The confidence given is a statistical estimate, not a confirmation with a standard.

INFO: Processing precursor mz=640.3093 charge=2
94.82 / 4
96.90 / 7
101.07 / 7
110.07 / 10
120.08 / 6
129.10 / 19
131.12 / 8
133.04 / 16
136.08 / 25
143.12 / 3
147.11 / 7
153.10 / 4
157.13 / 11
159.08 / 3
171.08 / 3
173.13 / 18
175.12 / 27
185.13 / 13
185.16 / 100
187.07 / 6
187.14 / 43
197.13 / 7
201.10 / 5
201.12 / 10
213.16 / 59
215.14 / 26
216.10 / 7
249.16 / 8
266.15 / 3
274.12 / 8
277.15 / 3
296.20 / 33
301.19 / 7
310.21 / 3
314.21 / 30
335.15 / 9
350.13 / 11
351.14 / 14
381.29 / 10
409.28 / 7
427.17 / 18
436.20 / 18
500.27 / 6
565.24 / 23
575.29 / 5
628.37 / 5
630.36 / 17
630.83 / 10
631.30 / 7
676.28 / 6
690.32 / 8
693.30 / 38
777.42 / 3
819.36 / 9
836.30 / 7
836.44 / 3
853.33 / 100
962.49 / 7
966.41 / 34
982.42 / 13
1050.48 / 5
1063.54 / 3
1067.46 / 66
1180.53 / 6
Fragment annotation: y1 +R 175.12; y2 +C[Carbamidomethyl] 335.15; y3 +T 436.20; y4 +E 565.24; y5 +Q 693.30; y6 +C[Carbamidomethyl] 853.33; y6(2+) 427.17; y7 +L 966.41; y8 +T 1067.46; y9 +L 1180.53; b2 +VL 213.16; b3 +T 314.21; y5-17 676.28; y6-17 836.30; b3-18 296.20; b4-18 409.28; a2 185.16; precursor-18(2+) 631.30; internal-LT-28 187.14; internal-LT-18 197.13; internal-LT 215.14; internal-LC[Carbamidomethyl] 274.12; imm(Q) 101.07; imm(C(cam)) 133.04
Proposed peptides:
1. VLTLC[Carbamidomethyl]QETC[Carbamidomethyl]R | 99%
Molecular formula: C51H90N16O18S2
Calculated monoisotopic mass: 1278.6060 Da
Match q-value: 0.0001
Precursor neutral mass: 1278.604 Da

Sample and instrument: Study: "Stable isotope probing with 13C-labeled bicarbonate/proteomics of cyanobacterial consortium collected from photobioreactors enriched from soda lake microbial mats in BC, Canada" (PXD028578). The sample: organism: cyanobacterial consortium (Candidatus Phormidium alkaliphilum with heterotrophic bacteria); material: cell pellet; treatment: 13C-bicarbonate (2% 13C); setting: stirred photobioreactor, 16:8 h light:dark. The digest was prepared with trypsin. Setup: Q Exactive, HCD.